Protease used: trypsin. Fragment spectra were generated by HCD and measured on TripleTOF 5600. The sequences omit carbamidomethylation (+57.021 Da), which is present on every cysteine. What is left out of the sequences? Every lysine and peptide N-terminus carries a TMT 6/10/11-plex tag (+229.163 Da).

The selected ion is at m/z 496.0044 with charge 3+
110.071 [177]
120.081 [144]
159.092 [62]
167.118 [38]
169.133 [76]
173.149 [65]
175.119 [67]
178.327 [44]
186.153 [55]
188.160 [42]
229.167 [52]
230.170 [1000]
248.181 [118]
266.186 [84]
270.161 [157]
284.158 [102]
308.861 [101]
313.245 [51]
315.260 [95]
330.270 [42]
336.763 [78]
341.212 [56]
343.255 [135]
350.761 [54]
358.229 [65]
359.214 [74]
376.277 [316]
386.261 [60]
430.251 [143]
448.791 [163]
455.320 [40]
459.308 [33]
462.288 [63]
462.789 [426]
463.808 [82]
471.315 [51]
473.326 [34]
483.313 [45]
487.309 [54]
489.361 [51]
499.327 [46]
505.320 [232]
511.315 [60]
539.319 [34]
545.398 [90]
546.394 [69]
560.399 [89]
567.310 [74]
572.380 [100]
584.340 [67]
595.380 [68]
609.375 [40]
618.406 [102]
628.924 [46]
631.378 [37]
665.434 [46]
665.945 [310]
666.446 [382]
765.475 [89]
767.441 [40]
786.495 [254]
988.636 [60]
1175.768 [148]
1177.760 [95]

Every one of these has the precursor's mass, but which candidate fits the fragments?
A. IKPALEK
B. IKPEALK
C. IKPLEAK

Best fit: B
Match counts for b and y ions: 7 for A, 9 for B and 5 for C.

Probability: 99%
Annotated peaks:
m/z 230.170: whole tag
m/z 315.260: a1
m/z 343.255: b1
m/z 350.761: b2²⁺
m/z 376.277: y1
m/z 463.808: b4²⁺
m/z 489.361: y2
m/z 499.327: b5²⁺
m/z 560.399: y3
m/z 572.380: y6²⁺
m/z 786.495: y5